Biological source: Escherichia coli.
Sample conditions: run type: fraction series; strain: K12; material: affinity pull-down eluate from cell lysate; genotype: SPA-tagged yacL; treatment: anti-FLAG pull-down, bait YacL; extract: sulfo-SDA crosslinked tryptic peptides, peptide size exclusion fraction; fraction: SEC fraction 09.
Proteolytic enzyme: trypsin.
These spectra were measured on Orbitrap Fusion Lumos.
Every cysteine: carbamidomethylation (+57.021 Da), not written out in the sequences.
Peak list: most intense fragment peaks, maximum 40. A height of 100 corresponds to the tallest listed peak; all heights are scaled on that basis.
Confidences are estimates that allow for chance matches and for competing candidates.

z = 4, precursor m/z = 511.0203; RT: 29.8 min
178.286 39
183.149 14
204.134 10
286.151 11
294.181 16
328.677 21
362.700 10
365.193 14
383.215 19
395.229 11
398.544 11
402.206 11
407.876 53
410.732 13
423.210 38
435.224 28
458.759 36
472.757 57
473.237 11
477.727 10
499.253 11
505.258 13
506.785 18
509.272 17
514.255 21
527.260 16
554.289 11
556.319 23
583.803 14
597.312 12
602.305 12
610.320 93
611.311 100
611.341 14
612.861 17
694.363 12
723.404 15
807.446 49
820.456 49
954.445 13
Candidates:
#1 ERHITGLHYNPITNTFK - 0.99
Modifications: none; Calculated monoisotopic mass: 2040.0541 Da; Explained intensity: 58%; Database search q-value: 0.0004; Source protein: Ubiquinone biosynthesis O-methyltransferase (ubiG, Q8XE29); Location: 208-224; Neutral mass: 2040.052 Da
What each peak is: {"y2": 294.181, "y3": 395.229, "y4": 509.272, "y5": 610.320, "y6": 723.404, "y7": 820.456, "y7^2": 410.732, "b2": 286.151, "b3": 423.210, "b6": 694.363, "b7": 807.446, "b8^2": 472.757, "b9^2": 554.289, "b10^2": 611.311, "b10^3": 407.876, "b10-H2O^2": 602.305}